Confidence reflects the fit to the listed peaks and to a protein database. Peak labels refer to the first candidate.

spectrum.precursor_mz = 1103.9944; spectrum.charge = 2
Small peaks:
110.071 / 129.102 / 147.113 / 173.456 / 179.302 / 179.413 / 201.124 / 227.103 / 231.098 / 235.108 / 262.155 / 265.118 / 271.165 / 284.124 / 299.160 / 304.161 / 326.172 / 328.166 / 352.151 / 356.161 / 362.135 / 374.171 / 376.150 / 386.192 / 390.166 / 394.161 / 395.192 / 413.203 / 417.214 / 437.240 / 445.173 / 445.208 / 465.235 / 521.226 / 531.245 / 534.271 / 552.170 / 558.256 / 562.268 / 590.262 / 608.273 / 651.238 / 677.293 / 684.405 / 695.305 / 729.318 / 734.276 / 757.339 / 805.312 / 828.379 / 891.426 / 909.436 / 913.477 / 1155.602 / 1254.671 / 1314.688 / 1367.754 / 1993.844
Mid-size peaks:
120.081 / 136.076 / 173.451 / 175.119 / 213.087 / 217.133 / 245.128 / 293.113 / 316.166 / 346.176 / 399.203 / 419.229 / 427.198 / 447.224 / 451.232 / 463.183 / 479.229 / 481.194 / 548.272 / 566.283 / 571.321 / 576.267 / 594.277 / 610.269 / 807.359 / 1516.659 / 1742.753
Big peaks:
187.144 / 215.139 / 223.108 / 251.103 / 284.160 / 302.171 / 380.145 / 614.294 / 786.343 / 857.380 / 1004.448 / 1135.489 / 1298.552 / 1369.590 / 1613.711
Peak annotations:
175.119 → y1
304.161 → y2
451.232 → y3
614.294 → y4
729.318 → y5
786.343 → y6
857.380 → y7
1004.448 → y8
1135.489 → y9
1298.552 → y10
1369.590 → y11
1516.659 → y12
1613.711 → y13
807.359 → y13 2+
1742.753 → y14
215.139 → b2
302.171 → b3
465.235 → b4
594.277 → b5
909.436 → b8
284.160 → b3-H2O
447.224 → b4-H2O
576.267 → b5-H2O
891.426 → b8-H2O
187.144 → a2
437.240 → a4
566.283 → a5
201.124 → int(IS)
217.133 → int(PF-CO)
223.108 → int(SY-CO)
227.103 → int(EP)
235.108 → int(AY)
245.128 → int(PF)
251.103 → int(SY)
265.118 → int(YE-CO)
293.113 → int(YE)
316.166 → int(PFA)
356.161 → int(EPF-H2O)
362.135 → int(SYE-H2O)
374.171 → int(EPF)
380.145 → int(SYE)
390.166 → int(YEP)
445.208 → int(EPFA)
479.229 → int(PFAY)
610.269 → int(PFAYM)
757.339 → int(PFAYMF)
120.081 → immonium F
136.076 → immonium Y
Peptide call: TISYEPFAYMFAGDYFER
Chance of being right: 99%
Modified residues: none
Chemical formula: C105H139N21O30S
Mass error: +1.1 ppm
Matched intensity: 82%
Backbone bonds with an ion: 16 of 17
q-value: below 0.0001
Observed mass: 2205.974 Da

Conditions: Species listed for the study: Sulfurospirillum multivorans and Sulfurospirillum cavolei NBRC 109482. Experimental condition: material: cells; extract: crude extract, short SDS gel cleanup. The digest was prepared with trypsin. MS/MS on Orbitrap Fusion, fragmentation by HCD.